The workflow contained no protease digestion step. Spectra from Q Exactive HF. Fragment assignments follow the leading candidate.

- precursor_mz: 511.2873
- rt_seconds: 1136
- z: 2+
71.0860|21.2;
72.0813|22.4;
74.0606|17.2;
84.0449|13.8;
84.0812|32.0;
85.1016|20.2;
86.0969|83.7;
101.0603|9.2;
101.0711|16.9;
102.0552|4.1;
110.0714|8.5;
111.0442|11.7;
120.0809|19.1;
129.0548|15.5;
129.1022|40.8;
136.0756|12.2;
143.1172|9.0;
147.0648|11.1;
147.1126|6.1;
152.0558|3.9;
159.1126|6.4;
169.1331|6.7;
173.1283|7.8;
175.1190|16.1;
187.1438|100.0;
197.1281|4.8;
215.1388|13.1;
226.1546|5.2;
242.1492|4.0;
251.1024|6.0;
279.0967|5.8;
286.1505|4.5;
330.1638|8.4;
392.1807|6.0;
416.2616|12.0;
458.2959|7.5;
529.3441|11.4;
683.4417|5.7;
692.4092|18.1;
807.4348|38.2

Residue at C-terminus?
R, that is, arginine.

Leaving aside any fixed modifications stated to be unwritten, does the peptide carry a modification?
Negative.

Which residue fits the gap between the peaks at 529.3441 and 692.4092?
The residue matching the gap of 163.0651 is tyrosine (Y), residue mass 163.0633.

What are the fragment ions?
{"a1": 74.0606, "immonium Q-NH3": 84.0449, "immonium L/I": 86.0969, "immonium Q": 101.0711, "immonium Y": 136.0756, "y1": 175.1190, "a2": 187.1438, "b2-H2O": 197.1281, "b2": 215.1388, "internal-LQ": 242.1492, "internal-DY-CO": 251.1024, "internal-DY": 279.0967, "y2-NH3": 286.1505, "b3": 330.1638, "internal-LDY": 392.1807, "y3": 416.2616, "y4": 529.3441, "y5": 692.4092, "y6": 807.4348}

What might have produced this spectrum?
TLDYILQR 99%

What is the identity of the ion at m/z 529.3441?
At m/z 529.3441 the ion is y4, which denotes the last 4 residues (ILQR), charge 1+.

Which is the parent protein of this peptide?
Alpha-ketoglutarate-dependent dioxygenase FTO (FTO, Q9C0B1), residues 330 to 337.

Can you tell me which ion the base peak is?
mz=187.1438; ion=a2; description=the first 2 residues (TL), charge 1+, minus CO